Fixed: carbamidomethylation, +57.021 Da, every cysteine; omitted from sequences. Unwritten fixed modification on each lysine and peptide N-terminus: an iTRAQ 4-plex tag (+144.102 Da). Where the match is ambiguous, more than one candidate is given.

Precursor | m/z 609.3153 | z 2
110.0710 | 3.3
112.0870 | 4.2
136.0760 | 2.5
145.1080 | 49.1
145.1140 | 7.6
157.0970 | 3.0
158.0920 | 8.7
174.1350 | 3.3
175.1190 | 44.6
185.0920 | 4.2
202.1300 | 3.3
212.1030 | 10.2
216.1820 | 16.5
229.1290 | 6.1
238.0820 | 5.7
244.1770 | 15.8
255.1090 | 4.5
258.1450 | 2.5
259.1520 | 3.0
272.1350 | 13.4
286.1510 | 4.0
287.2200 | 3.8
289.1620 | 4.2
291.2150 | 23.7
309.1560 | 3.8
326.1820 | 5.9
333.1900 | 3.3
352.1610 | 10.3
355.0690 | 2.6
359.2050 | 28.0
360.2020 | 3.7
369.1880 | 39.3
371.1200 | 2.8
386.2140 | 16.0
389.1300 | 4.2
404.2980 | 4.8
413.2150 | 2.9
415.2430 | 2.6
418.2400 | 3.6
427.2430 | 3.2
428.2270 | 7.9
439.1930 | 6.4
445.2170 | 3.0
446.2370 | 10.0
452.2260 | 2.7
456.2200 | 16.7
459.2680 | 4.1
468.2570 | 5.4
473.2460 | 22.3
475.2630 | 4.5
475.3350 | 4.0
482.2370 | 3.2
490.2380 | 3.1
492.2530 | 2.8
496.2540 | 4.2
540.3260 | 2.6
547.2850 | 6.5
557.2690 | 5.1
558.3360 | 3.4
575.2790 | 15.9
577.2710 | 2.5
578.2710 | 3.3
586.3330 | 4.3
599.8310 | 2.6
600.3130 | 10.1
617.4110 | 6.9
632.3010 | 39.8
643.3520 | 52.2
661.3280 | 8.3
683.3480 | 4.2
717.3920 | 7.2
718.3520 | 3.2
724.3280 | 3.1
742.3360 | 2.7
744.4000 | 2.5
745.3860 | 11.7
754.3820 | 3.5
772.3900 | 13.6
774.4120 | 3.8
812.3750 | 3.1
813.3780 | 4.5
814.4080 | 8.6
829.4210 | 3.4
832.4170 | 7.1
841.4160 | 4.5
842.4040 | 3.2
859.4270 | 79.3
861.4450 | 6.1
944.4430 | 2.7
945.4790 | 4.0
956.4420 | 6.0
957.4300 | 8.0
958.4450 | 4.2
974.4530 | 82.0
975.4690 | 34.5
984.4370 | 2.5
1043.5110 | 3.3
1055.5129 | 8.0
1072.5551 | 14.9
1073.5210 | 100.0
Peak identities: immonium R-NH3 = 112.0870, cleaved tag = 145.1080, internal SP-CO = 157.0970, y1-NH3 = 158.0920, y1 = 175.1190, internal SP = 185.0920, internal PN = 212.1030, a1 = 216.1820, b1 = 244.1770, internal GIS = 258.1450, y2-NH3 = 272.1350, y2 = 289.1620, b2 = 359.2050, y3-NH3 = 369.1880, y3 = 386.2140, internal DSEG = 389.1300, a3 = 418.2400, b3-H2O = 428.2270, b3 = 446.2370, y4-NH3 = 456.2200, y4 = 473.2460, a4 = 547.2850, b4-H2O = 557.2690, b4 = 575.2790, y5 = 586.3330, p-H2O²⁺ = 600.3130, b5 = 632.3010, y6 = 643.3520, a6 = 717.3920, b6 = 745.3860, y7-H2O = 754.3820, y7 = 772.3900, b7-H2O = 814.4080, b7 = 832.4170, y8-H2O = 841.4160, y8-NH3 = 842.4040, y8 = 859.4270, y9-H2O = 956.4420, y9-NH3 = 957.4300, y9 = 974.4530, b9 = 1043.5110
Peptide matches:
1. VDSEGISPNR: 0.99
Elemental formula: C47[13C]3H84N15[15N]O19; Calculated monoisotopic mass: 1216.6170 Da; Explained intensity: 64%; Bonds covered: 9 of 9; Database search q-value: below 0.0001; From protein: Peroxisomal multifunctional enzyme type 2 (Hsd17b4, P51660); Residues: 302-311; Measured neutral mass: 1216.616 Da

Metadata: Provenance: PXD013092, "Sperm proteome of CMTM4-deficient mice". Organism: Mus musculus. Experimental condition: material: sperm; itraq mix: Cmtm4 knockout and wild type. The peptides result from digestion with trypsin. Spectrometer: Q Exactive.